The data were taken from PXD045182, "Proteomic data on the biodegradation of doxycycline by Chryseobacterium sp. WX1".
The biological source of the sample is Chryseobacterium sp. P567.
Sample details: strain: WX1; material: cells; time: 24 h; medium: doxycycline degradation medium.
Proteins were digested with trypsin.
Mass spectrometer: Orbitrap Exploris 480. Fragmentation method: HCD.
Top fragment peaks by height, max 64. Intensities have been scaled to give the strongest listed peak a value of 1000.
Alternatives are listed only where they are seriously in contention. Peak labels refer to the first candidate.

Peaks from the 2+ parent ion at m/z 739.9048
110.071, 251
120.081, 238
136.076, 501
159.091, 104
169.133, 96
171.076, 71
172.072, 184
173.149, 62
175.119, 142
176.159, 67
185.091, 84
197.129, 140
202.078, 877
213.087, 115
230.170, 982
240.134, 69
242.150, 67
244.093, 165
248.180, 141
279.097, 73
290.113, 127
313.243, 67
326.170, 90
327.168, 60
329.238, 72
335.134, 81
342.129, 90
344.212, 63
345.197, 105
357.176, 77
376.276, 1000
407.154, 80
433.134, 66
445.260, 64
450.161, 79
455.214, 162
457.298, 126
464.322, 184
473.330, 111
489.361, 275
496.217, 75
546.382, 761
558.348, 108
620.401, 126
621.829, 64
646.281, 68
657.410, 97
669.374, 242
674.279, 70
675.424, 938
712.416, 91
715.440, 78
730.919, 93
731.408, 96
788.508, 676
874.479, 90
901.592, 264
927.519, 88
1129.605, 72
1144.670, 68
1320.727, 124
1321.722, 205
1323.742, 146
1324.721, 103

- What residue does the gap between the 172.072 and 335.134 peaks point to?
  Taking the difference yields 163.062, in agreement with tyrosine (Y), residue mass 163.063.

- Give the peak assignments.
  376.276 y1 +K(+229.16); 489.361 y2 +I; 546.382 y3 +G; 675.424 y4 +E; 788.508 y5 +I; 901.592 y6 +L; 1144.670 y8 +DQ; 172.072 b2 +GN; 335.134 b3 +Y; 450.161 b4 +D; 657.410 y4-H2O; 433.134 b4-NH3; 674.279 b6-NH3; 242.150 int. QL; 244.093 int. DQ; 279.097 int. YD; 357.176 int. DQL; 407.154 int. YDQ; 136.076 imm(Y); 230.170 whole tag

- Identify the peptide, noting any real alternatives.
    GNYDQLIEGIK(+229.16): 99%

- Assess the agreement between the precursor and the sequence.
  m/z (calc) = 739.9063; error = -2.0 ppm.

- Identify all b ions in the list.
  b2, b3 and b4.

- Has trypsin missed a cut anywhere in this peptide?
  Missed sites: 0.

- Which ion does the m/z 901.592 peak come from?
  The peak at m/z 901.592 is y6: the last 6 residues (LIEGIK), charge 1+.